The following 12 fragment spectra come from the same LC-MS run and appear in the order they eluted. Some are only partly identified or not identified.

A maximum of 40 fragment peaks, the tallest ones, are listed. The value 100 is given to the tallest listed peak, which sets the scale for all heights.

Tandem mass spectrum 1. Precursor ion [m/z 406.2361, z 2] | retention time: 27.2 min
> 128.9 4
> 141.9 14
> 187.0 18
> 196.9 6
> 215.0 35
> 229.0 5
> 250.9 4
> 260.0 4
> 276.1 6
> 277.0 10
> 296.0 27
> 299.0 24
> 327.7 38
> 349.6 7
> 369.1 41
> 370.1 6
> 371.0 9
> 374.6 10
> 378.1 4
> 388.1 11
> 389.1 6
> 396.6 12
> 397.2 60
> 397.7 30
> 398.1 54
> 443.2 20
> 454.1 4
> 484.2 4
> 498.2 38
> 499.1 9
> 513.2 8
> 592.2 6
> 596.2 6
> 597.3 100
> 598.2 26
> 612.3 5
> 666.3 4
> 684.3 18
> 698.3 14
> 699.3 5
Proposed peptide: ITVEPPR
Certainty: 75%
Observed mass: 810.458 Da
Labelled peaks:
ion	m/z
a2	187.0
b2	215.0
b3-H2O	296.0
y5++	299.0
y6++	349.6
y3	369.1
y3 13C	370.1
p-H2O++	397.2
b4	443.2
y4	498.2
y4 13C	499.1
y5	597.3
y5 13C	598.2
y6	698.3
y6 13C	699.3

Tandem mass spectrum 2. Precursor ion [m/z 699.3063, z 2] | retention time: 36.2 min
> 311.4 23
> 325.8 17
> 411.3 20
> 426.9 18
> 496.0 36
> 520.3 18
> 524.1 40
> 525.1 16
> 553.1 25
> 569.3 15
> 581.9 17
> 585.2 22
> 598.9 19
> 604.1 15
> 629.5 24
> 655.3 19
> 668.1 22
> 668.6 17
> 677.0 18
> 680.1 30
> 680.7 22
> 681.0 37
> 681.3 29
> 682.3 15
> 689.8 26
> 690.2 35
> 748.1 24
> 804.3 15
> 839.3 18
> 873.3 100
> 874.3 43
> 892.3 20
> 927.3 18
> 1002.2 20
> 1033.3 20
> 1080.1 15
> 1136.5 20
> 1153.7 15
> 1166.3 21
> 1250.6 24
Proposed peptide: unidentified
Observed mass: 1396.598 Da

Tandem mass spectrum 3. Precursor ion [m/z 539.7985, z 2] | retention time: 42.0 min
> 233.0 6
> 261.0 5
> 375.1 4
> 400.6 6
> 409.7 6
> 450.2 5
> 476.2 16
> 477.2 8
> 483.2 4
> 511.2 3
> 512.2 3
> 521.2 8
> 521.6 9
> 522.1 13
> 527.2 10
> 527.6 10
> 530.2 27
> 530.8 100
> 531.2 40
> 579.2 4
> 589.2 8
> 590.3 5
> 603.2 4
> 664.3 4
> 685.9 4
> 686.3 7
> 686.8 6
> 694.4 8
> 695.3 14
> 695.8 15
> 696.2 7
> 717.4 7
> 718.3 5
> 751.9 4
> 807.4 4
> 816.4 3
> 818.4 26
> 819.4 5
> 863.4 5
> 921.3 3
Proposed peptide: IFTQLTAER
Certainty: 95%
PTMs: none; Error: +0.5 ppm; Explained intensity: 46%; Observed mass: 1077.582 Da; Order not fixed by the main ion series: A7-R9
Labelled peaks:
ion	m/z
a2	233.0
b2	261.0
y3	375.1
y7++	409.7
y4	476.2
y8++	483.2
p-H2O++	530.8
y5	589.2
b5	603.2
b6-H2O	686.3
y6	717.4
y7	818.4
y7 13C	819.4

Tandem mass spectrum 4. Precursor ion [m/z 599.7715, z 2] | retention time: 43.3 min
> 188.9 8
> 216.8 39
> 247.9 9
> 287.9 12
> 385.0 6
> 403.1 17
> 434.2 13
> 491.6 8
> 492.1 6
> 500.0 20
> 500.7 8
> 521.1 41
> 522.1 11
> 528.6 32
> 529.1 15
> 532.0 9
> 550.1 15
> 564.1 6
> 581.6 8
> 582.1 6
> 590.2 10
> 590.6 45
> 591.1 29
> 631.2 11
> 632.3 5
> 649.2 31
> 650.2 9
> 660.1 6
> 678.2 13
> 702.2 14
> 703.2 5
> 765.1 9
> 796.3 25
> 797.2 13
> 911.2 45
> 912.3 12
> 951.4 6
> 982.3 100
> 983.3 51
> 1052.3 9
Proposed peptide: no confident match
Observed mass: 1197.528 Da

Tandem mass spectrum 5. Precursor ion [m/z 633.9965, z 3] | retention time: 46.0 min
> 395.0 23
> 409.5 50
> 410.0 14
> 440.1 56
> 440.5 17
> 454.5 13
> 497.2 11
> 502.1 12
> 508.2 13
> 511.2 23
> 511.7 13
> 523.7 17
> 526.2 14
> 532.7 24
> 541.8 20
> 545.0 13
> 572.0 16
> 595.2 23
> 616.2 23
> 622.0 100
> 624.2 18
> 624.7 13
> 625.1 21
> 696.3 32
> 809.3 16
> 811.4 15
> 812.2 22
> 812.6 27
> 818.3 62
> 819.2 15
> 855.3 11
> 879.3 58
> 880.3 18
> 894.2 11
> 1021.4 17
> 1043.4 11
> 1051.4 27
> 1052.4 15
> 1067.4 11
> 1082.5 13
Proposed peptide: unidentified
Observed mass: 1898.968 Da

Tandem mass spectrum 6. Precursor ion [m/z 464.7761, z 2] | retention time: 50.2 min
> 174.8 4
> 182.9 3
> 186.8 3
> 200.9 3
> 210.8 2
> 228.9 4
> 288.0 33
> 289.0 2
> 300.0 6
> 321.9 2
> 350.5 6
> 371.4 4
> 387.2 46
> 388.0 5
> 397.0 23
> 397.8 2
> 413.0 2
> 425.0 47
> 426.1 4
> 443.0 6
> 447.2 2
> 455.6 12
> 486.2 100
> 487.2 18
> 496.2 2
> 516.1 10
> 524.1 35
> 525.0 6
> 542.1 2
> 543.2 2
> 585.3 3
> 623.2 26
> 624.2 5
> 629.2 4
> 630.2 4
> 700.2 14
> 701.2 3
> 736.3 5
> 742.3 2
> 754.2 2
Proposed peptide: EVDVVVLR
Certainty: 90%
PTMs: none; Error: -1.4 ppm; Explained intensity: 83%; Observed mass: 927.538 Da; Order not fixed by the main ion series: E1-V2
Labelled peaks:
ion	m/z
y1	174.8
a2	200.9
b2-H2O	210.8
b2	228.9
y2	288.0
y3	387.2
y3 13C	388.0
b4-H2O	425.0
b4-H2O 13C	426.1
b4	443.0
p-H2O++	455.6
y4	486.2
y4 13C	487.2
b5-H2O	524.1
b5-H2O 13C	525.0
b5	542.1
y5	585.3
b6-H2O	623.2
b6-H2O 13C	624.2
y6	700.2
y6 13C	701.2
b7-H2O	736.3
b7	754.2

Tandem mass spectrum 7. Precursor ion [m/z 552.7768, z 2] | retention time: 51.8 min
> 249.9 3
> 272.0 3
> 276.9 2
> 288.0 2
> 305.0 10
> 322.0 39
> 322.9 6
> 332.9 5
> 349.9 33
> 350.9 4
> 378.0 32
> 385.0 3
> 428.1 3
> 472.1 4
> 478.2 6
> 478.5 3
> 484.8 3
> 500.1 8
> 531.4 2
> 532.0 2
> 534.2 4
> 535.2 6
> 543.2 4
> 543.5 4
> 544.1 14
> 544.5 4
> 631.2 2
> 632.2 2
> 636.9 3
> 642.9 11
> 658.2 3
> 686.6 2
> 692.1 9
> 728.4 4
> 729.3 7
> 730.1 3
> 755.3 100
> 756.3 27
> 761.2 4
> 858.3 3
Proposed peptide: WYPGESLPR
Certainty: 45%
Observed mass: 1103.539 Da
Labelled peaks:
ion	m/z
y2	272.0
a2	322.0
b2	349.9
b2 13C	350.9
y7++	378.0
y3	385.0
y4	472.1
y6	658.2
a6	692.1
y7	755.3
y7 13C	756.3

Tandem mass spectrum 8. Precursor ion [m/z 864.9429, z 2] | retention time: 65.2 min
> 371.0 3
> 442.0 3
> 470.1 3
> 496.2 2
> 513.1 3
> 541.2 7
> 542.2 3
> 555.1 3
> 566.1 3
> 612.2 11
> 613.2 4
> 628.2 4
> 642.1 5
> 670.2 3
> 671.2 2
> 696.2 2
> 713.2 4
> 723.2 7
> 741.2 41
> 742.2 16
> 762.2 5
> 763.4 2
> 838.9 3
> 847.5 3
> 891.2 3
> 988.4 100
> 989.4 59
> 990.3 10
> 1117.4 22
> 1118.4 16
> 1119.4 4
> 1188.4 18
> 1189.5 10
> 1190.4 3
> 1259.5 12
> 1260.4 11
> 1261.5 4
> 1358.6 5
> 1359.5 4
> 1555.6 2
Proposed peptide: DQLLAAEVEDDGGRIK
Certainty: 45%
Also possible: QLEAVAQSLRNENEK (15%)
Observed mass: 1727.871 Da
Labelled peaks (best match):
ion	m/z
a4	442.0
b4	470.1
b5	541.2
b5 13C	542.2
b6	612.2
b6 13C	613.2
y6-NH3	628.2
a7	713.2
b7-H2O	723.2
b7	741.2
y9	988.4
y9 13C	989.4
y10	1117.4
y10 13C	1118.4
y11	1188.4
y11 13C	1189.5
y12	1259.5
y12 13C	1260.4

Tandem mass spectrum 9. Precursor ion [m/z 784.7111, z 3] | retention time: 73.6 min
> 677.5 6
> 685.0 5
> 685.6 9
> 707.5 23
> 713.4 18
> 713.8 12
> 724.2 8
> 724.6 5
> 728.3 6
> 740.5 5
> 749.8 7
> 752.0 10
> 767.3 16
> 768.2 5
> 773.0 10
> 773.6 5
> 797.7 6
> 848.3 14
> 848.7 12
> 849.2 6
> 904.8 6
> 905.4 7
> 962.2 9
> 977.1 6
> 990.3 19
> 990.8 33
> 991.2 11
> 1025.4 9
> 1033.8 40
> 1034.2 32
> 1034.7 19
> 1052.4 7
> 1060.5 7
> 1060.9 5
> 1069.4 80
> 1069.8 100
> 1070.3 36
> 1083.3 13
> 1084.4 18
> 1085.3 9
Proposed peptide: DVASGNLTFYAALENDRPENR
Certainty: 90%
PTMs: none; Error: -1.2 ppm; Explained intensity: 32%; Observed mass: 2351.111 Da; Order not fixed by the main ion series: D1-V2, N6-L7, T8-F9, Y10-R21
Labelled peaks:
ion	m/z
y12++	724.6
y14++	848.3
b9	905.4
y16++	962.2
y17++	990.8
y18++	1033.8
y19++	1069.8

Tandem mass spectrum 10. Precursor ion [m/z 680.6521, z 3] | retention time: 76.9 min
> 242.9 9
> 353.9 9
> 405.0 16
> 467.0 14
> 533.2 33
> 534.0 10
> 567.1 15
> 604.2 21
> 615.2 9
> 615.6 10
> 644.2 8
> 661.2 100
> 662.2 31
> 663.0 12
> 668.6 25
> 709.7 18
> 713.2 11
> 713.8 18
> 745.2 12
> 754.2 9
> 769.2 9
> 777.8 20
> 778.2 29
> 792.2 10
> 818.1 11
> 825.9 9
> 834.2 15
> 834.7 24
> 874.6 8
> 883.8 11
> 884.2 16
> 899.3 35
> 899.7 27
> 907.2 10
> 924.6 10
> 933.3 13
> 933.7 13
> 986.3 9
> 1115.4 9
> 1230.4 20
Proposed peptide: unidentified
Observed mass: 2038.934 Da

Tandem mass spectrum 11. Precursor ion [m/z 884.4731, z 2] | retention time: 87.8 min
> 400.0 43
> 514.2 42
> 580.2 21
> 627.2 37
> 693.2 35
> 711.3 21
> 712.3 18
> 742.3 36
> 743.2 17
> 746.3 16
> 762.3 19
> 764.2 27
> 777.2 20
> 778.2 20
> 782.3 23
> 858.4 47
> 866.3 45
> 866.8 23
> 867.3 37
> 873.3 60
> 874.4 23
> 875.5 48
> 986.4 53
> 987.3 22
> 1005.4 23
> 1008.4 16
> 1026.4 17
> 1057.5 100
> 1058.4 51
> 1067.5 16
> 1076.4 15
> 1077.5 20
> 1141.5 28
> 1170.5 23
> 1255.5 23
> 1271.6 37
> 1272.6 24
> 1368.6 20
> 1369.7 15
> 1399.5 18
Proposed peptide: PALSGATIALMDLNPQR
Certainty: 90%
PTMs: none; Error: -1.8 ppm; Explained intensity: 71%; Observed mass: 1766.932 Da; Order not fixed by the main ion series: P1-S4, G5-A6, P15-R17
Labelled peaks:
ion	m/z
y3	400.0
y4	514.2
b7-H2O	580.2
y5	627.2
b8-H2O	693.2
b8	711.3
y6	742.3
y6 13C	743.2
b9-H2O	764.2
b9	782.3
y7	873.3
y7 13C	874.4
p-H2O++	875.5
y8	986.4
y8 13C	987.3
b11-H2O	1008.4
b11	1026.4
y9	1057.5
y9 13C	1058.4
b12	1141.5
y10	1170.5
y11	1271.6
y11 13C	1272.6
b14	1368.6
b14 13C	1369.7
y13	1399.5

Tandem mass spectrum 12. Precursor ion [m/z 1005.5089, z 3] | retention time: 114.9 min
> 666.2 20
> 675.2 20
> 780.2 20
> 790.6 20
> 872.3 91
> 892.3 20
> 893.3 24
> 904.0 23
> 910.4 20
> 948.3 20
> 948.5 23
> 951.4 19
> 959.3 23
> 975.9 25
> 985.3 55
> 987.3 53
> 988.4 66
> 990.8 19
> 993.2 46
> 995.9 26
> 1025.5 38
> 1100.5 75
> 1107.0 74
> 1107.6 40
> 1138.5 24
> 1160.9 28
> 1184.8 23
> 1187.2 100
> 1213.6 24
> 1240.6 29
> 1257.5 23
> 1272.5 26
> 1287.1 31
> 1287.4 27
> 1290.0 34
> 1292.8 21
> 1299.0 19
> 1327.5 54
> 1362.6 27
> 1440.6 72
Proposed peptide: no reliable match
Observed mass: 3013.505 Da

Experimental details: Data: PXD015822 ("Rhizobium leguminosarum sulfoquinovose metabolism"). Species of origin: Rhizobium cf. leguminosarum. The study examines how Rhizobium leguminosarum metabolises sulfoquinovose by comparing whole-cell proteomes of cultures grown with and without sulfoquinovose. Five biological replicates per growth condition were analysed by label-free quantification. Experimental condition: material: whole cell lysate; treatment: sulfoquinovose. The protein sample was treated with trypsin for digestion. Precursors were fragmented using CID; instrument: LTQ Orbitrap Elite. Fragment m/z values are accurate only to about 0.5.